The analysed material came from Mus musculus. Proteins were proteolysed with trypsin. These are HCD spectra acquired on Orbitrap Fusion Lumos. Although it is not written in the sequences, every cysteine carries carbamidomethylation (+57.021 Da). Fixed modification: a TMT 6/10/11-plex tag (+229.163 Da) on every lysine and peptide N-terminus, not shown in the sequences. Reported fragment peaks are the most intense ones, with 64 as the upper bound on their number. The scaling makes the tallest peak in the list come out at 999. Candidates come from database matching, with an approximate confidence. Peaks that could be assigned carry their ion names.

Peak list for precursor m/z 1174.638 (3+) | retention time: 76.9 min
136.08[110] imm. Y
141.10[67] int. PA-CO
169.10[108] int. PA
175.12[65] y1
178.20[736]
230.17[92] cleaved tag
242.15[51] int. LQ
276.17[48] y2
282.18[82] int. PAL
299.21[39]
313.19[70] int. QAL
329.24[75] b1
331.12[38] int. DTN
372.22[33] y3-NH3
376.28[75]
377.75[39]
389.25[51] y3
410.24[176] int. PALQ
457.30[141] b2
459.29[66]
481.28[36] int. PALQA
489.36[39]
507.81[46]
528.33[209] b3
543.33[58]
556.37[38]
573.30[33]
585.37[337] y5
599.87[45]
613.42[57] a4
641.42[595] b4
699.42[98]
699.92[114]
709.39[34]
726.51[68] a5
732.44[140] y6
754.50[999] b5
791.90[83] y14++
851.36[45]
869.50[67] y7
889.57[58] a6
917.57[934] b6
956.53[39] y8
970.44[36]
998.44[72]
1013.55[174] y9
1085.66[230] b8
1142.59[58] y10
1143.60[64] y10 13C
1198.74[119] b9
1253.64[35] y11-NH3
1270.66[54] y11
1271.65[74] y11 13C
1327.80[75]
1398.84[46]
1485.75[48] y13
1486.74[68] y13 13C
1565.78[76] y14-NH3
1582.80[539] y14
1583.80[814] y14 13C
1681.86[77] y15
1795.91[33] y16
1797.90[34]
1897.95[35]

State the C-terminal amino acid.
It is arginine (R).

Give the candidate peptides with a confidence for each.
1. VQALIYPALQALDTNVPSQQEGSHFPVLTR	99%

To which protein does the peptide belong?
Arylacetamide deacetylase (Aadac, Q99PG0), residues 213 to 242.

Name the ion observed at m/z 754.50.
The peak at m/z 754.50 is b5: the first 5 residues (VQALI), charge 1+.